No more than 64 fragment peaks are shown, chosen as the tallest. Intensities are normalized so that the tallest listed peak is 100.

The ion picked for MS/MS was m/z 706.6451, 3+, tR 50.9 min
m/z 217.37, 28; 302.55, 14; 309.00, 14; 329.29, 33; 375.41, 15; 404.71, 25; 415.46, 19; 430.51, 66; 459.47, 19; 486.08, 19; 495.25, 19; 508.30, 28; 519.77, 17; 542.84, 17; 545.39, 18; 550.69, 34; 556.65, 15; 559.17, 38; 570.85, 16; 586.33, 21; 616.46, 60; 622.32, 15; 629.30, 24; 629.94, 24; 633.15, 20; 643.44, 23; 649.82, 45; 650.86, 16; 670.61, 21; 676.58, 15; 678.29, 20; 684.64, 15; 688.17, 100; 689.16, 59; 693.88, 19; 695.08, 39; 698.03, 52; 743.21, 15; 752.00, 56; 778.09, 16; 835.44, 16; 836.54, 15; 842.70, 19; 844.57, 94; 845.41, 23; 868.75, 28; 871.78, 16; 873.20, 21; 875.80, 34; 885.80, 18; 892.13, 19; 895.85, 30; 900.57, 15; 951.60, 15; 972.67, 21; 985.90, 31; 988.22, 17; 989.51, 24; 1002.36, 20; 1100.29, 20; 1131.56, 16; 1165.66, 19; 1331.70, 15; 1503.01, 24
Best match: GPYLDC(+57.02)YC(+57.02)TPAGFWTPGR
Confidence: highly likely, 90%
Next best: nothing close
Mods: carbamidomethylation on C6 and carbamidomethylation on C8 | Matched intensity: 31% | Backbone bonds with an ion: 8 of 17 | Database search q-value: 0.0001
Fragment matches: 309.00 is y5²⁺; 329.29 is y3; 430.51 is y4; 486.08 is y9-H2O²⁺; 495.25 is y9²⁺; 545.39 is y10²⁺; 616.46 is y5; 649.82 is b11²⁺; 743.21 is b13-H2O²⁺; 752.00 is b13²⁺; 778.09 is y13-H2O²⁺; 844.57 is y14²⁺; 892.13 is y15-H2O²⁺; 895.85 is b15²⁺; 972.67 is b17²⁺

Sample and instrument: The sample material stems from Verticillium longisporum. Experimental condition: strain: Vl43; material: culture supernatant (exoproteome); medium: simulated xylem medium; time: 4 days in test medium after 4 days pre-culture. The proteins had been digested by trypsin. The peptide ions were fragmented by CID; the mass spectrometer was LTQ Orbitrap Velos. MS2 resolution: low (0.5 m/z tolerance).